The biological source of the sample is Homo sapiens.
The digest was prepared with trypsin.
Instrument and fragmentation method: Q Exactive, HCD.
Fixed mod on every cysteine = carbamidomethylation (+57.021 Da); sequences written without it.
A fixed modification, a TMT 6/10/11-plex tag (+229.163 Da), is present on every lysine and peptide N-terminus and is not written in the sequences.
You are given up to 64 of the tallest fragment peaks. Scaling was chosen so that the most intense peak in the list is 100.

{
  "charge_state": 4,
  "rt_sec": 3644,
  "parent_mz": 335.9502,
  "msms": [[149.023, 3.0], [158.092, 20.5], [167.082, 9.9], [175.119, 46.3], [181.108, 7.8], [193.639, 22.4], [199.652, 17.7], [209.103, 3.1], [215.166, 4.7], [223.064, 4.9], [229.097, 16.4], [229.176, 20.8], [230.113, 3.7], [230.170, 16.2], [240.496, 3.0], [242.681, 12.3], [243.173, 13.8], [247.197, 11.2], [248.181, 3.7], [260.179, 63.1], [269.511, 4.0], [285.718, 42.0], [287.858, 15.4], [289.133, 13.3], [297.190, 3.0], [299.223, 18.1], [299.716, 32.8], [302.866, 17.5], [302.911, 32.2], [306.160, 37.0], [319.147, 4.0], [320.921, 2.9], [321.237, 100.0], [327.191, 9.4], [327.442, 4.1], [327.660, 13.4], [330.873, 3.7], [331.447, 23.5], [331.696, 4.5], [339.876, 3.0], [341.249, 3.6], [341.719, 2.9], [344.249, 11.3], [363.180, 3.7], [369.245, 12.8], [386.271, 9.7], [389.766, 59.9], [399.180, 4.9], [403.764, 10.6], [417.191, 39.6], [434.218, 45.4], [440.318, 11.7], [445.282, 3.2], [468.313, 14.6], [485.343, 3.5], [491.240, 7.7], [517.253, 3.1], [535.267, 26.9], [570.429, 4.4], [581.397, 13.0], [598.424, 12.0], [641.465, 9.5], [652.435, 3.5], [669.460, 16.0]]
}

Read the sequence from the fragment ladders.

Precursor at m/z 335.9502 and 4+, hence neutral mass 1339.772 Da.

For the y series, read from the C-terminus and start from water plus a proton (19.018):
y1 175.119: +156.101 = R
y2 306.160: +131.041 = M
y3 434.218: +128.058 = Q
y4 535.267: +101.049 = T
End of the y ladder to MH+: 805.51 = an unread stretch

The b ions, taken from the N-terminus, build up from a proton (1.007):
b1 386.271: +385.264 = R with the terminal +229.16
b2 485.343: +99.072 = V
b3 598.424: +113.081 = L/I
b4 669.460: +71.036 = A

Across the two ladders, b 669.460 to the complement of y 535.267: 137.06 = H

Peptide matched to the spectrum: RVIAHTQMR, computed mass 1339.771 Da. Telling L from I takes more than these masses.

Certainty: 99%
Peak annotations:
ion	m/z
y1	175.119
y3	434.218
y3-NH3	417.191
y2	306.160
b3++	299.716
y4	535.267
precursor-H2O++++	331.447
b1++	193.639
y1-NH3	158.092
cleaved tag	230.170
b4	669.460
b2-NH3	468.313
b2++	243.173
y5-H2O++	327.660
y2-NH3	289.133
b3-NH3	581.397
b3	598.424
b5++	403.764
b1	386.271
a4	641.465
internal AH-CO	181.108
precursor-NH3++++	331.696
a3	570.429
b5+++	269.511
internal TQ	230.113
y6-H2O++	363.180
b2	485.343
b4-NH3	652.435
b6-H2O++	445.282
y4-H2O	517.253
internal AH	209.103